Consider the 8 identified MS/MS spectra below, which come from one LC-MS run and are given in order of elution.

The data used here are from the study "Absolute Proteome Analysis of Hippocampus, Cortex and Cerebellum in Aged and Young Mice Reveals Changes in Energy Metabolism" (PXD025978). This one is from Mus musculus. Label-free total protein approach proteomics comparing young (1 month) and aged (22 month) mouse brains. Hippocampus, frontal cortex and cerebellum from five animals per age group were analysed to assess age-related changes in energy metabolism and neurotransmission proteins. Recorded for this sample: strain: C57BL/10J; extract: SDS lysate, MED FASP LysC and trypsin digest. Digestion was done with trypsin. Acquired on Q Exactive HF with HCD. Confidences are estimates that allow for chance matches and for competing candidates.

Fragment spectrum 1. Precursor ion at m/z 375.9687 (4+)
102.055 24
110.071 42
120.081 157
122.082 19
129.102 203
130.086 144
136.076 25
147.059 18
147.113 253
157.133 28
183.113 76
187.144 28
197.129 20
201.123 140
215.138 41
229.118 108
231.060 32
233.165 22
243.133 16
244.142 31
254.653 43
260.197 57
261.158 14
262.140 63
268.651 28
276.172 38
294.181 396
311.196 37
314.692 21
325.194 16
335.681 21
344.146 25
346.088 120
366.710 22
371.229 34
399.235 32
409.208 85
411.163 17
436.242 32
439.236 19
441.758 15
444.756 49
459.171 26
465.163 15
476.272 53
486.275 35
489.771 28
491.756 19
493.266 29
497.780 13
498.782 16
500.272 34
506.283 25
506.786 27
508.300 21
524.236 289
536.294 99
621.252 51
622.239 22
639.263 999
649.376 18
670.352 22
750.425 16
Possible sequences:
#1 RSLERTQQLELK, probability 90%
Theoretical neutral mass: 1499.8420 Da
Mass error: +2.5 ppm
Backbone bonds with an ion: 6 of 11
Precursor neutral mass: 1499.846 Da
Ion assignments: 102.055 E immonium, 129.102 y1-H2O, 130.086 y1-NH3, 147.113 y1, 244.142 b2, 260.197 y2, 371.229 y3-H2O, 436.242 b7^2+, 491.756 b8-NH3^2+, 500.272 b8^2+, 508.300 y8^2+

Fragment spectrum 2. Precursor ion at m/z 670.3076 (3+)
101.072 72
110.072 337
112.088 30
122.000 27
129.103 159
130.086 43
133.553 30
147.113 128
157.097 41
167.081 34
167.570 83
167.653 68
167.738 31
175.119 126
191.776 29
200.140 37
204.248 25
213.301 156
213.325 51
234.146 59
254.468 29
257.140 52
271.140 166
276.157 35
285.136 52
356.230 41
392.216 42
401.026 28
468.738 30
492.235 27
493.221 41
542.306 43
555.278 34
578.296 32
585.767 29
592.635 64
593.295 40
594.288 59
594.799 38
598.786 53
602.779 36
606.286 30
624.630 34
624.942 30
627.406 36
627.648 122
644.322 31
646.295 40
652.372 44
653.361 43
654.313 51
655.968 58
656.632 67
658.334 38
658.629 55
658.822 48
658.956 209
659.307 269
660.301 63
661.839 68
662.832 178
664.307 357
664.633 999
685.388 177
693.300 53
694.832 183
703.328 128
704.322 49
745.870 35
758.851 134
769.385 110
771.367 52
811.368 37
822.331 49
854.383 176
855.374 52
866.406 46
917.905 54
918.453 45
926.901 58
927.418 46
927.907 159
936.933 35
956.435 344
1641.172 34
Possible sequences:
#1 HFSTRRSWEEAESQCR, probability 90%
Theoretical neutral mass: 2007.8970 Da
Mass error: +2.0 ppm
Backbone bonds with an ion: 6 of 15
Precursor neutral mass: 2007.901 Da
Ion assignments: 101.072 Q immonium, 110.072 H immonium, 112.088 R-NH3 immonium, 175.119 y1, 257.140 a2, 285.136 b2, 493.221 y4, 585.767 b9-NH3^2+, 594.288 b9^2+, 658.822 b10^2+, 664.307 precursor-H2O^3+, 664.633 precursor-NH3^3+, 693.300 y6, 758.851 b12^2+, 822.331 y7, 854.383 y14-NH3^2+, 866.406 b14^2+, 917.905 b15^2+, 927.418 y15-H2O^2+, 927.907 y15-NH3^2+

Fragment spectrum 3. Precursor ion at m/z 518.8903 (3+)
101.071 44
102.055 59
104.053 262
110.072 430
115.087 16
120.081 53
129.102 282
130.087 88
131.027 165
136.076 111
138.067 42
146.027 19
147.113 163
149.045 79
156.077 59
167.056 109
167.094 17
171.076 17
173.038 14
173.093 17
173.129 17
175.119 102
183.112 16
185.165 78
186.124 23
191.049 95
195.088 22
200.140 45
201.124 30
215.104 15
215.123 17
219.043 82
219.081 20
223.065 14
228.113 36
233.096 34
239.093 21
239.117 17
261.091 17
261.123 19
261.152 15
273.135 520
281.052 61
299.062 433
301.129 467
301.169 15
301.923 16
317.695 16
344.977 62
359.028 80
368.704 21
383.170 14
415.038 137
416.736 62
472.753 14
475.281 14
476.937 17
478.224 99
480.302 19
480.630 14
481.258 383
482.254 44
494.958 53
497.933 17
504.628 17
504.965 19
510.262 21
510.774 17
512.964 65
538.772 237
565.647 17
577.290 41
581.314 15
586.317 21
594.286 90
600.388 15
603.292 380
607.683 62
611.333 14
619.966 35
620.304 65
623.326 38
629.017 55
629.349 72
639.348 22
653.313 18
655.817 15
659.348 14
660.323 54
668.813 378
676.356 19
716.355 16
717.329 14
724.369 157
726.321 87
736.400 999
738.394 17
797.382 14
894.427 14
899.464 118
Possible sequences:
#1 CDMEDERVVSSER, probability 99%
Theoretical neutral mass: 1553.6450 Da
Mass error: +2.6 ppm
Backbone bonds with an ion: 10 of 12
Precursor neutral mass: 1553.649 Da
Ion assignments: 102.055 E immonium, 104.053 M immonium, 175.119 y1, 191.049 a2, 219.043 b2, 416.736 y7^2+, 478.224 y4, 481.258 y8^2+, 538.772 y9^2+, 577.290 y5, 594.286 y10-H2O^2+, 603.292 y10^2+, 668.813 y11^2+, 676.356 y6, 717.329 y12-H2O^2+, 726.321 y12^2+

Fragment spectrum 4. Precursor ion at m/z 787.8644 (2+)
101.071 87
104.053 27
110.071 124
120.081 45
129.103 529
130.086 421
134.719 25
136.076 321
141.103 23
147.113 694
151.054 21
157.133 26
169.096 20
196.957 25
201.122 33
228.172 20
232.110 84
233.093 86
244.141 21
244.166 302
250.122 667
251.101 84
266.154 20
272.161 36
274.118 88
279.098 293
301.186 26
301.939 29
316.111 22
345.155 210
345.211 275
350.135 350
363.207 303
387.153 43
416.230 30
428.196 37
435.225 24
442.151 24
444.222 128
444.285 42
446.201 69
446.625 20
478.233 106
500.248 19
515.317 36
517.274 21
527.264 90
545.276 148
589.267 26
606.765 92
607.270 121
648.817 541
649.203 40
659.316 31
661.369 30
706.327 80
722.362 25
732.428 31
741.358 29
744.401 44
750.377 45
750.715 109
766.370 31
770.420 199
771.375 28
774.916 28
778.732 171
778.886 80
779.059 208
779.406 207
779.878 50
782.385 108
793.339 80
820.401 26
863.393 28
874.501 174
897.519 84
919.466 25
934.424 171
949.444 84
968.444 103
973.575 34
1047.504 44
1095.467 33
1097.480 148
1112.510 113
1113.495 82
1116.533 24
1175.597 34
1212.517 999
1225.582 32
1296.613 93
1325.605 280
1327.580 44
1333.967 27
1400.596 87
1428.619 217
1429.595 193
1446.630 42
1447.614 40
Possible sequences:
#1 YDAIYRGEEDLCK, probability 99%
Theoretical neutral mass: 1573.7083 Da
Mass error: +3.8 ppm
Backbone bonds with an ion: 11 of 12
Precursor neutral mass: 1573.714 Da
Ion assignments: 129.103 y1-H2O, 130.086 y1-NH3, 136.076 Y immonium, 147.113 y1, 232.110 y2-H2O, 233.093 y2-NH3, 250.122 y2, 251.101 a2, 279.098 b2, 350.135 b3, 363.207 y3, 478.233 y4, 589.267 y5-H2O, 606.765 b10^2+, 607.270 y5, 648.817 y11^2+, 706.327 y12^2+, 782.385 b6, 793.339 y7, 949.444 y8, 968.444 b8, 1095.467 y9-NH3, 1097.480 b9, 1112.510 y9, 1212.517 b10, 1225.582 y10, 1296.613 y11, 1325.605 b11, 1428.619 b12

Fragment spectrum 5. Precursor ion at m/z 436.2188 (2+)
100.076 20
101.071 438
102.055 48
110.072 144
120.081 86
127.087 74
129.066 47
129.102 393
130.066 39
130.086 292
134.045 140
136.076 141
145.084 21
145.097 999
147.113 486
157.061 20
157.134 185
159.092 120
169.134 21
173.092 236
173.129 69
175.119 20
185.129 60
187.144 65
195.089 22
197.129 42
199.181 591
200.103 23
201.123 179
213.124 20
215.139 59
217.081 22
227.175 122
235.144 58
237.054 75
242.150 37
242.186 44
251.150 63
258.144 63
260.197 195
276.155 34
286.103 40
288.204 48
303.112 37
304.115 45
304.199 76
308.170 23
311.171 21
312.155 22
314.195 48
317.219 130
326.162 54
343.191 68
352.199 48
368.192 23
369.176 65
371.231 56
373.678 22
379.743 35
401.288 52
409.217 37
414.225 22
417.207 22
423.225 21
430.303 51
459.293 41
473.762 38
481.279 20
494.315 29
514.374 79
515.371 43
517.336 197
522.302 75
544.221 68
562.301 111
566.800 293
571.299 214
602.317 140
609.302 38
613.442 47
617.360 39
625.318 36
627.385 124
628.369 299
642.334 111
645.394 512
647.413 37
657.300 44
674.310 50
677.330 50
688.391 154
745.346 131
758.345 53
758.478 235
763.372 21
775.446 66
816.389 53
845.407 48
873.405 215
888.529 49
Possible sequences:
#1 LTLHGLCD, probability 90%
Theoretical neutral mass: 870.4269 Da
Mass error: -4.5 ppm
Backbone bonds with an ion: 6 of 7
Precursor neutral mass: 870.423 Da
Ion assignments: 110.072 H immonium, 134.045 y1, 187.144 a2, 197.129 b2-H2O, 215.139 b2, 237.054 y2, 522.302 b5, 544.221 y5, 657.300 y6, 758.345 y7

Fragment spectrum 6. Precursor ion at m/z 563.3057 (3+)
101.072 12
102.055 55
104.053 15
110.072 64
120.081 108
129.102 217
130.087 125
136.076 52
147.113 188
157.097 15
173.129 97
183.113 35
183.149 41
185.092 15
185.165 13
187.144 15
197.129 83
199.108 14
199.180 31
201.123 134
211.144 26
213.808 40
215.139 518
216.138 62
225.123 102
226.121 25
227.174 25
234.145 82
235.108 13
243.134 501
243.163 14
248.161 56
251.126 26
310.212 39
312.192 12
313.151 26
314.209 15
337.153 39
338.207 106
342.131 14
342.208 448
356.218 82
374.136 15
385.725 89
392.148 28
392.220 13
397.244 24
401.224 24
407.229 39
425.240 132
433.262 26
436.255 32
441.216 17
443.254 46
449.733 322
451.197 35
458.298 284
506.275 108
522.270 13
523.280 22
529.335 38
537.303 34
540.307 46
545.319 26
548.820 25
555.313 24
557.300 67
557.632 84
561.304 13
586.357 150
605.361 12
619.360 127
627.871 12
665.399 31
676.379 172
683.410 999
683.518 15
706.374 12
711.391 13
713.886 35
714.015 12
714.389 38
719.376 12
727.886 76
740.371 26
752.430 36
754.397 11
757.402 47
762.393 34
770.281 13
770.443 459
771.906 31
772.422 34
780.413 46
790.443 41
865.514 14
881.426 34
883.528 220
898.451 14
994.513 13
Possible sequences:
#1 RRIMPEDIIINCSK, probability 99%
Theoretical neutral mass: 1686.8909 Da
Mass error: +2.6 ppm
Backbone bonds with an ion: 7 of 13
Precursor neutral mass: 1686.895 Da
Ion assignments: 102.055 E immonium, 104.053 M immonium, 129.102 y1-H2O, 130.087 y1-NH3, 147.113 y1, 216.138 y2-H2O, 234.145 y2, 337.153 y3, 342.131 internal PED, 392.220 b6^2+, 441.216 b7-NH3^2+, 449.733 b7^2+, 451.197 y4, 506.275 b8^2+, 540.307 b4-NH3, 557.300 precursor-H2O^3+, 557.632 precursor-NH3^3+, 619.360 b10^2+, 676.379 b11^2+, 719.376 b12-NH3^2+, 727.886 b12^2+, 757.402 y13-H2O^2+, 762.393 b13-H2O^2+, 790.443 y7, 881.426 b7-NH3, 898.451 b7, 994.513 b8-NH3
Probably mixed in: ELLSPGAPLTK/2 at m/z 563.33, with 243.134 b2, 248.161 y2, 356.218 b3, 443.254 b4, 458.298 y4, 529.335 y5, 586.357 y6, 683.410 y7, 770.443 y8, 883.528 y9

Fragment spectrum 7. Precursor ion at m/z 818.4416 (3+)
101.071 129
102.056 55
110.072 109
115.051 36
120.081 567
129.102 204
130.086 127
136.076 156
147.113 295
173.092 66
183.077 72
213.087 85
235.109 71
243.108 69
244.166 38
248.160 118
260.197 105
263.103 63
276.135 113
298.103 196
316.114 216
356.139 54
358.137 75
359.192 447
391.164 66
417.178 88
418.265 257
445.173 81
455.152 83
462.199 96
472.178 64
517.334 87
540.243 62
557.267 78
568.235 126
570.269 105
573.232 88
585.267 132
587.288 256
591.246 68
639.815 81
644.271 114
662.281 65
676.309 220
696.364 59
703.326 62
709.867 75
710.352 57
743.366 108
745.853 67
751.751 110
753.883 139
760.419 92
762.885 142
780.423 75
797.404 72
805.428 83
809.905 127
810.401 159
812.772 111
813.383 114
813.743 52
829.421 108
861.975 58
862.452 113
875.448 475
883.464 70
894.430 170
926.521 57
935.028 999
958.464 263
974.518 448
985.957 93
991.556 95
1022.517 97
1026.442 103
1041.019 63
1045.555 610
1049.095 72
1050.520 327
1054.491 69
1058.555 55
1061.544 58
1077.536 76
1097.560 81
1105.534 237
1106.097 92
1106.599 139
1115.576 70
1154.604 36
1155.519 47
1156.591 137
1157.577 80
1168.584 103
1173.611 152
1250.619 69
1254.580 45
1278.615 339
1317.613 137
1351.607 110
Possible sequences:
#1 GGQDNIPVLKRDVAGDASESALLK, probability 90%
Theoretical neutral mass: 2452.2922 Da
Mass error: +4.4 ppm
Backbone bonds with an ion: 10 of 23
Precursor neutral mass: 2452.303 Da
Ion assignments: 101.071 Q immonium, 102.056 E immonium, 115.051 b2, 129.102 y1-H2O, 130.086 y1-NH3, 147.113 y1, 243.108 b3, 260.197 y2, 358.137 b4, 455.152 b5-NH3, 472.178 b5, 557.267 a6, 568.235 b6-NH3, 585.267 b6, 780.423 y15^2+, 809.905 b16-NH3^2+, 810.401 b16-NH3^2+ 13C, 812.772 precursor-NH3^3+, 926.521 y18-NH3^2+, 935.028 y18^2+, 991.556 y19^2+, 1041.019 b21^2+, 1061.544 y11, 1097.560 b22^2+, 1106.097 y21^2+, 1106.599 y21^2+ 13C

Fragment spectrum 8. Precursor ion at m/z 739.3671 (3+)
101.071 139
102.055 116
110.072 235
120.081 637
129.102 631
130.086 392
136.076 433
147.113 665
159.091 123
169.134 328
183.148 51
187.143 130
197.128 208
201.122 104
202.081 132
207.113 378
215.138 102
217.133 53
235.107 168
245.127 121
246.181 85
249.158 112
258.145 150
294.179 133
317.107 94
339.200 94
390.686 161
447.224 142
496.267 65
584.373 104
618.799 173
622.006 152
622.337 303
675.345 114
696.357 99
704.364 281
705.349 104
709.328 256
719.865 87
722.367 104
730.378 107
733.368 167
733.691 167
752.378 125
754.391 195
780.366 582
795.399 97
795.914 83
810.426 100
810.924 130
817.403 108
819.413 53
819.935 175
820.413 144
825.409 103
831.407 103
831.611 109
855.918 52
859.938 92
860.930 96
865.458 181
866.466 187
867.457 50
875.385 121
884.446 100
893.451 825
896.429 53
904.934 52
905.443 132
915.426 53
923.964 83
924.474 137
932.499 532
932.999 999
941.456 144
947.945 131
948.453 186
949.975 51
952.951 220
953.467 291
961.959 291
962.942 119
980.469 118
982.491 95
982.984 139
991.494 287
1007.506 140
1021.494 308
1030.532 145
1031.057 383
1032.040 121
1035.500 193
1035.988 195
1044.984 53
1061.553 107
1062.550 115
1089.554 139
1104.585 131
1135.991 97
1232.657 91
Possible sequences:
#1 SFTAVSTDRRDFFFASSFK, probability 90%
Theoretical neutral mass: 2215.0698 Da
Mass error: +4.4 ppm
Backbone bonds with an ion: 7 of 18
Precursor neutral mass: 2215.079 Da
Ion assignments: 120.081 F immonium, 129.102 y1-H2O, 130.086 y1-NH3, 147.113 y1, 207.113 a2, 235.107 b2, 258.145 internal AVS, 294.179 y2, 618.799 b11^2+, 704.364 y11^2+, 733.368 precursor-H2O^3+, 733.691 precursor-NH3^3+, 855.918 y14^2+, 905.443 y15^2+, 948.453 b9-NH3, 952.951 b17-H2O^2+, 961.959 b17^2+, 982.491 y17-H2O^2+, 982.984 y17-NH3^2+, 991.494 y17^2+, 1035.500 b18^2+